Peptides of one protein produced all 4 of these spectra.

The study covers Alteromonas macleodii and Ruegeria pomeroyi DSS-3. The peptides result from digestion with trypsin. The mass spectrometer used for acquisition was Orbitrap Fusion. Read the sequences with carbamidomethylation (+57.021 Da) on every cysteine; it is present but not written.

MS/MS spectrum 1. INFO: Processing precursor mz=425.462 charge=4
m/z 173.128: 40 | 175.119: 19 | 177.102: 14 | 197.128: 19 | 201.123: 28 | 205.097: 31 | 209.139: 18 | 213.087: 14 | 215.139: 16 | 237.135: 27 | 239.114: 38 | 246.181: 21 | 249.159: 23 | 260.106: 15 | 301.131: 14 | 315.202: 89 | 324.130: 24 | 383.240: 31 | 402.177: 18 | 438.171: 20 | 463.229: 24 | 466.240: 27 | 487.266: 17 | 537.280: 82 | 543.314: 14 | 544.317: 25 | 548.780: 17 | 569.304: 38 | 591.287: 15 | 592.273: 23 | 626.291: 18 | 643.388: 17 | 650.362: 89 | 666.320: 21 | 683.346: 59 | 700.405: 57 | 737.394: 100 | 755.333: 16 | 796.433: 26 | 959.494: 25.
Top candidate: MQELTHYINGEHVK (confidence 99%)
Explained peaks: 246.181 (y2) | 260.106 (b2) | 324.130 (int. GEH) | 383.240 (y3) | 402.177 (int. THY) | 438.171 (int. NGEH) | 548.780 (y9^2+) | 569.304 (y5) | 666.320 (y6-17) | 683.346 (y6) | 796.433 (y7) | 959.494 (y8)
Probable second peptide in the scan: LSLAQYR/2 at m/z 425.74, with 175.119 (y1) | 201.123 (b2) | 466.240 (y3) | 537.280 (y4) | 650.362 (y5) | 737.394 (y6)

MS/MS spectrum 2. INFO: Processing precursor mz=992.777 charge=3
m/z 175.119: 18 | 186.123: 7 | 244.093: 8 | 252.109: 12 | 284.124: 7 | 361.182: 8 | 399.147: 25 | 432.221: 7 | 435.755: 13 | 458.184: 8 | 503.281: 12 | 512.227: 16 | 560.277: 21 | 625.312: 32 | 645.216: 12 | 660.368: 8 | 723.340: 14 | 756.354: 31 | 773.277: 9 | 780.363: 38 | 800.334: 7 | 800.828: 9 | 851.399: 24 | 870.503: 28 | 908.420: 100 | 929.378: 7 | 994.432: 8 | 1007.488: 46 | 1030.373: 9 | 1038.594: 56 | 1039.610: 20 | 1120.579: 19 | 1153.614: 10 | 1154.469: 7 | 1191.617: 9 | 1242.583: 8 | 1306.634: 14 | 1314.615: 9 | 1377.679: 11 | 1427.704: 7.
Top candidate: NHM[Oxidation]IIMPDADMDQAADALVGAGYGAAGER (confidence 99%)
Explained peaks: 175.119 (y1) | 244.093 (int. DQ) | 252.109 (b2) | 284.124 (int. PDA) | 361.182 (y3) | 399.147 (b3) | 432.221 (y4) | 512.227 (b4) | 560.277 (y6) | 625.312 (b5) | 645.216 (int. PDADMD) | 723.340 (y7) | 756.354 (b6) | 780.363 (y8) | 800.334 (b14^2+) | 851.399 (y9) | 908.420 (y10) | 1007.488 (y11) | 1120.579 (y12) | 1191.617 (y13) | 1306.634 (y14) | 1377.679 (y15)

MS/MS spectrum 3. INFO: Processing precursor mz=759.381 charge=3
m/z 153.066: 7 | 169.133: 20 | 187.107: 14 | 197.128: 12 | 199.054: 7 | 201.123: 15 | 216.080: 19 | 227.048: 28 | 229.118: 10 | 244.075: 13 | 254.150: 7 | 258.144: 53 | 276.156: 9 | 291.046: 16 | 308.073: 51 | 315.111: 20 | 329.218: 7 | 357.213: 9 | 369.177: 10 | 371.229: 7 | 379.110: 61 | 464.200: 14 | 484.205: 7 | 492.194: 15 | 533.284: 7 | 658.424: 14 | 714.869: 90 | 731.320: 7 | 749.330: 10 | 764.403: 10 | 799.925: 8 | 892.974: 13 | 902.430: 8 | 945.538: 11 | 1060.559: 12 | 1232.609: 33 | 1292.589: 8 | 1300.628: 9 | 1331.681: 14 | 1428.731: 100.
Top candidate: CM[Oxidation]AISVAVPVGDDTADRLIEK (confidence 99%)
Explained peaks: 169.133 (int. VP-28) | 187.107 (int. SV) | 197.128 (int. VP) | 201.123 (int. IS) | 244.075 (b2-64) | 254.150 (int. PVG) | 258.144 (y2-18) | 276.156 (y2) | 308.073 (b2) | 315.111 (b3-64) | 357.213 (int. SVAV) | 369.177 (int. PVGD) | 371.229 (y3-18) | 379.110 (b3) | 464.200 (a4) | 484.205 (int. PVGDD) | 492.194 (b4) | 658.424 (y5) | 714.869 (y13^2+) | 731.320 (b7-18) | 749.330 (b7) | 764.403 (y14^2+) | 799.925 (y15^2+) | 892.974 (y17^2+) | 945.538 (y8) | 1060.559 (y9) | 1232.609 (y11) | 1331.681 (y12) | 1428.731 (y13)

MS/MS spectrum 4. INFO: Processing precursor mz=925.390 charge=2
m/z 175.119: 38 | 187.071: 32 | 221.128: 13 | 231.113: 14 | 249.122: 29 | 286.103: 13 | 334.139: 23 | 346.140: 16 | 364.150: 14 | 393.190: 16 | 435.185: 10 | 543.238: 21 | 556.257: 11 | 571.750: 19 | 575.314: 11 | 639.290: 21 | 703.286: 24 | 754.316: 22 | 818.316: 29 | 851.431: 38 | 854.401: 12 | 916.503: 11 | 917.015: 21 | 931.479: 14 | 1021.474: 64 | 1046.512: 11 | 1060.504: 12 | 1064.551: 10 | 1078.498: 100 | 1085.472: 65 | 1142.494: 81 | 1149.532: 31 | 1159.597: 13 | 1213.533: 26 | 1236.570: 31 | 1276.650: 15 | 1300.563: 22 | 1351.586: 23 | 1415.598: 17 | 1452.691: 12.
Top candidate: GEFTDSAGPGIDM[Oxidation]YSMR (confidence 99%)
Explained peaks: 175.119 (y1) | 187.071 (b2) | 221.128 (int. FT-28) | 231.113 (int. FT-18) | 249.122 (int. FT) | 334.139 (b3) | 346.140 (int. FTD-18) | 364.150 (int. FTD) | 393.190 (y3) | 435.185 (b4) | 543.238 (y9^2+) | 556.257 (y4) | 571.750 (y10^2+) | 639.290 (y5-64) | 703.286 (y5) | 754.316 (y6-64) | 818.316 (y6) | 1021.474 (y9-64) | 1078.498 (y10-64) | 1085.472 (y9) | 1142.494 (y10) | 1149.532 (y11-64) | 1213.533 (y11) | 1236.570 (y12-64) | 1300.563 (y12) | 1351.586 (y13-64) | 1415.598 (y13)

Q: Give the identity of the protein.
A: methylmalonate-semialdehyde dehydrogenase (CoA acylating) (mmsA, Q5LRC6, Ruegeria pomeroyi).

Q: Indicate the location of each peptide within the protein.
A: MQELTHYINGEHVK (1-14), GEFTDSAGPGIDMYSMR (121-137), NHMIIMPDADMDQAADALVGAGYGAAGER (252-280), CMAISVAVPVGDDTADRLIEK (281-301).

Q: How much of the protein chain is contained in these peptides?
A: 81 of its 499 residues (16%).